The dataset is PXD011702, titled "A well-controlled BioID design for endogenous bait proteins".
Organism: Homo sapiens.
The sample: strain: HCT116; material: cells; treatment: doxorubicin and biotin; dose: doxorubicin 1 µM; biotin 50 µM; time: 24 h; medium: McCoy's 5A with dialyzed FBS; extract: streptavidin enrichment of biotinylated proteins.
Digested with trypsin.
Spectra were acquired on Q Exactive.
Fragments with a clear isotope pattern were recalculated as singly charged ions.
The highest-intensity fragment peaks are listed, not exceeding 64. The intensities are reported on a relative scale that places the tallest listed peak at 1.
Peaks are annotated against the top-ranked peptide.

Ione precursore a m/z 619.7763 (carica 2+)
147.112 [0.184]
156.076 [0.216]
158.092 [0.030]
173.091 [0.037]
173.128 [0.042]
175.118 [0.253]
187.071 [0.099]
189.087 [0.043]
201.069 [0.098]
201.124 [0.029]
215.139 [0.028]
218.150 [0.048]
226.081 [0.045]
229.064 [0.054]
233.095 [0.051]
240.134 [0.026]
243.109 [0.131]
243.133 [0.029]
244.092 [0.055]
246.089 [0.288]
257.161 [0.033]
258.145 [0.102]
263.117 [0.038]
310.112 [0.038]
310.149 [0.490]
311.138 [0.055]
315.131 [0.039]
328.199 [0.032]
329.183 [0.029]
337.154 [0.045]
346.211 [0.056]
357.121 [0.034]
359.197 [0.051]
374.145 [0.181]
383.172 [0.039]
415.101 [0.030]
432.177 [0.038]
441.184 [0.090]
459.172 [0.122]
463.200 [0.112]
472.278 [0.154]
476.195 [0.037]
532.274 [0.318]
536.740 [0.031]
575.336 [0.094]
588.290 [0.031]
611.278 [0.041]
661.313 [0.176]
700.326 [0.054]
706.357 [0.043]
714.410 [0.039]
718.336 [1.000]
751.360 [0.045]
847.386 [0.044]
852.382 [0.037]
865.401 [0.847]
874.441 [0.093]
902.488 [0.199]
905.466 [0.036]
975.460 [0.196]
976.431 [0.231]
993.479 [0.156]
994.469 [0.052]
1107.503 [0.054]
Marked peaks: 147.112 [y1 +K], 218.150 [y2 +A], 346.211 [y3 +Q], 532.274 [y5 +GE], 661.313 [y6 +E], 718.336 [y7 +G], 865.401 [y8 +F], 1107.503 [y10 +NQ], 246.089 [b2 +MN], 374.145 [b3 +Q], 201.124 [y2-NH3], 328.199 [y3-H2O], 329.183 [y3-NH3], 700.326 [y7-H2O], 847.386 [y8-H2O], 975.460 [y9-H2O], 976.431 [y9-NH3], 229.064 [b2-NH3], 357.121 [b3-NH3], 187.071 [internal GE], 226.081 [internal GEG-H2O], 243.109 [internal NQ], 244.092 [internal GEG], 315.131 [internal GEQ]
Matches: {"MNQFGEGEQAK": "99%"}
Modifications: none
Elemental formula: C51H79N15O19S
Precursor error: -1.4 ppm
Bonds covered: 9 of 10
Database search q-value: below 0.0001
Order not shown by the fragments: G7-E8